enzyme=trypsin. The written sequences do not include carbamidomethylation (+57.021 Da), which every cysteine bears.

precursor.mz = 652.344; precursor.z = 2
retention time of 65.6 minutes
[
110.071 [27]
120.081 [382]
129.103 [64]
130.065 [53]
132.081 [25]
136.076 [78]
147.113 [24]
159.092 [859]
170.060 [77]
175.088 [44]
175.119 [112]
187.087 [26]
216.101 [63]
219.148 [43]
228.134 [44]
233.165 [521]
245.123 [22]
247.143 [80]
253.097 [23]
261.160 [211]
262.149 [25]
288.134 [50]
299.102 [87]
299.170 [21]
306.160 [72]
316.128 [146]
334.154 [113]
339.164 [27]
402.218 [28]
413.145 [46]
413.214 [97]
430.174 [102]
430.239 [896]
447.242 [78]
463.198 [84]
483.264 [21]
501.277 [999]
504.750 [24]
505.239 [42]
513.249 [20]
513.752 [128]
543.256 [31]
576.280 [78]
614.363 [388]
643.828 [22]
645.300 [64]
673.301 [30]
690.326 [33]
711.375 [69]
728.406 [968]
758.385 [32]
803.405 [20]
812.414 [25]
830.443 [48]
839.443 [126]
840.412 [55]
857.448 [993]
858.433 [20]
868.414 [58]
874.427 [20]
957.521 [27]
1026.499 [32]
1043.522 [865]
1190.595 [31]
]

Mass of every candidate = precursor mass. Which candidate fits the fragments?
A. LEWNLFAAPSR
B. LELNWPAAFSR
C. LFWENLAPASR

C. Matched ions (b and y): 7 for A, 3 for B and 14 for C.

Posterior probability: 0.99
Annotation: 120.081 -> imm(F) | 159.092 -> imm(W) | 175.119 -> y1 | 228.134 -> internal NL | 233.165 -> a2 | 245.123 -> y2-NH3 | 261.160 -> b2 | 262.149 -> y2 | 288.134 -> internal WE-CO | 299.170 -> y6-NH3^2 | 306.160 -> internal FW-CO | 316.128 -> internal WE | 334.154 -> internal FW | 413.214 -> y4-NH3 | 430.174 -> internal WEN | 430.239 -> y4 | 447.242 -> b3 | 463.198 -> internal FWE | 483.264 -> y5-H2O | 501.277 -> y5 | 513.752 -> y9-NH3^2 | 543.256 -> internal WENL | 576.280 -> b4 | 614.363 -> y6 | 643.828 -> p-NH3^2 | 673.301 -> b5-NH3 | 690.326 -> b5 | 711.375 -> y7-NH3 | 728.406 -> y7 | 803.405 -> b6 | 839.443 -> y8-H2O | 840.412 -> y8-NH3 | 857.448 -> y8 | 1026.499 -> y9-NH3 | 1043.522 -> y9 | 1190.595 -> y10